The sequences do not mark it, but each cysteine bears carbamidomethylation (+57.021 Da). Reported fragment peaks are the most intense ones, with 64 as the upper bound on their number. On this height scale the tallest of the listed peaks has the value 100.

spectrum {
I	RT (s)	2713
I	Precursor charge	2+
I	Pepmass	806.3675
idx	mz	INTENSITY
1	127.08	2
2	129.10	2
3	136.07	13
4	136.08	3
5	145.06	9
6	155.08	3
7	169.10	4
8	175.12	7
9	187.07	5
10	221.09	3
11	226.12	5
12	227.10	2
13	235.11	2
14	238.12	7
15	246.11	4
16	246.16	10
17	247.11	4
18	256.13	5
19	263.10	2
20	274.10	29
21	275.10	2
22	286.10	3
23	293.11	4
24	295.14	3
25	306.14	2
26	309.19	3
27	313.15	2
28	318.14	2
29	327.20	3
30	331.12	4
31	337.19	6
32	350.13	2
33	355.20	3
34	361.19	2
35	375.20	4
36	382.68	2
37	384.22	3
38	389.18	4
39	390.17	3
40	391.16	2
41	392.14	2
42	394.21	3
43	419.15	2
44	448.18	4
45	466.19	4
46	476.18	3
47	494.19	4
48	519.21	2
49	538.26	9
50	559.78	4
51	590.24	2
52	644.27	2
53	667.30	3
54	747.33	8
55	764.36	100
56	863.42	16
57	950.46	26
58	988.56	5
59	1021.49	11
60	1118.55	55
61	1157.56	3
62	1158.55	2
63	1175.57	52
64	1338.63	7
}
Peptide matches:
* SGEYGPASVPEYEAR [0.99]
Mods: none
Calculated monoisotopic mass: 1610.7213 Da
Matched intensity: 88%
Protein: Soluble lamin-associated protein of 75 kDa (FAM169A, Q9Y6X4)
Residues: 278-292
Explained peaks: 127.08 internal GP-CO, 136.07 imm Y, 145.06 b2, 155.08 internal GP, 169.10 internal PA, 175.12 y1, 187.07 internal GE, 221.09 internal YG, 226.12 internal GPA, 227.10 internal PE, 238.12 internal PAS-H2O, 246.11 a3, 246.16 y2, 256.13 internal PAS, 274.10 b3, 275.10 internal EY-H2O, 293.11 internal EY, 313.15 internal GPAS, 318.14 internal YGP, 350.13 internal GEY, 355.20 internal PASV, 375.20 y3, 389.18 internal YGPA, 390.17 internal PEY, 419.15 b4-H2O, 466.19 a5, 476.18 b5-H2O, 494.19 b5, 519.21 internal PEYE, 538.26 y4, 559.78 y10++, 590.24 internal PEYEA, 644.27 b7-H2O, 667.30 y5, 747.33 y6-NH3, 764.36 y6, 863.42 y7, 950.46 y8, 1021.49 y9, 1118.55 y10, 1157.56 y11-H2O, 1158.55 y11-NH3, 1175.57 y11, 1338.63 y12

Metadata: Species: Homo sapiens. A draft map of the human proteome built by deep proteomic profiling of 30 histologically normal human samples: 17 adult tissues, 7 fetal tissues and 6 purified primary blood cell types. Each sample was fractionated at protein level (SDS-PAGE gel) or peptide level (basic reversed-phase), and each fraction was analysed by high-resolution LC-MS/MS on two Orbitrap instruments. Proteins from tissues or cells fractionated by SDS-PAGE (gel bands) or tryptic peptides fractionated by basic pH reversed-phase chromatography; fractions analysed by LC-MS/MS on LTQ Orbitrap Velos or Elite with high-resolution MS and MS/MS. Sample details: clinical group: histologically normal; time: adult; material: retina; extract: basic reversed-phase peptide fractionation; method: basic reversed-phase fractionation, LTQ Orbitrap Elite; fraction: 19. MS/MS fragmentation: HCD.